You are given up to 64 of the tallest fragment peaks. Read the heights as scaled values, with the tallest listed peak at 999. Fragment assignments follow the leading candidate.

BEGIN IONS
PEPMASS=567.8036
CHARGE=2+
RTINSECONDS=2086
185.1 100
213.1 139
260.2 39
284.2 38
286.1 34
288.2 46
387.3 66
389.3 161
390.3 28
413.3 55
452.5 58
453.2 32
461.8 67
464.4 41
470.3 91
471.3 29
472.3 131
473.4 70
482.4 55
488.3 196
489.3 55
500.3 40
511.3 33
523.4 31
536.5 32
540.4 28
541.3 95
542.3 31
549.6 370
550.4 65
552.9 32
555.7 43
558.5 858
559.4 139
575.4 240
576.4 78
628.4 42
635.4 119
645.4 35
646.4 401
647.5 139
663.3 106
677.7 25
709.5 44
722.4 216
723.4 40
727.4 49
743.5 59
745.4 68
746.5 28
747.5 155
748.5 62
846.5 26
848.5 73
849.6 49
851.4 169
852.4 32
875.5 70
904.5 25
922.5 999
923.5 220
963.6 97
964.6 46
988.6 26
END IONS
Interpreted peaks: 260.2 = y2, 472.3 = y4, 635.4 = y5, 722.4 = y6, 851.4 = y7, 922.5 = y8, 461.8 = y8(2+), 511.3 = y9(2+), 213.1 = b2, 284.2 = b3, 413.3 = b4, 500.3 = b5, 663.3 = b6, 875.5 = b8, 988.6 = b9, 904.5 = y8-H2O, 482.4 = b5-H2O, 645.4 = b6-H2O, 185.1 = a2, 558.5 = p-H2O(2+), 723.4 = y6 M+1, 852.4 = y7 M+1, 923.5 = y8 M+1
ID: LVAESYPDLK
Probability: 0.99
Modifications: none
Chemical formula: C52H83N11O17
Theoretical neutral mass: 1133.5968 Da
Precursor error: -3.7 ppm
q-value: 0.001
Observed mass: 1133.593 Da
Order not fixed by the main ion series: P7-D8

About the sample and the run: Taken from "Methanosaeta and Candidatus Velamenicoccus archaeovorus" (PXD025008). The sample: run type: fraction series; organism: Methanosaeta and Candidatus Velamenicoccus archaeovorus (enrichment culture); material: cells; medium: methanogenic medium with limonene as carbon source; fraction: gel slice 10. Peptides were generated by digestion with trypsin. The fragmentation method was CID, and the measurements were made on LTQ Orbitrap Velos. Fragment m/z values are accurate only to about 0.5.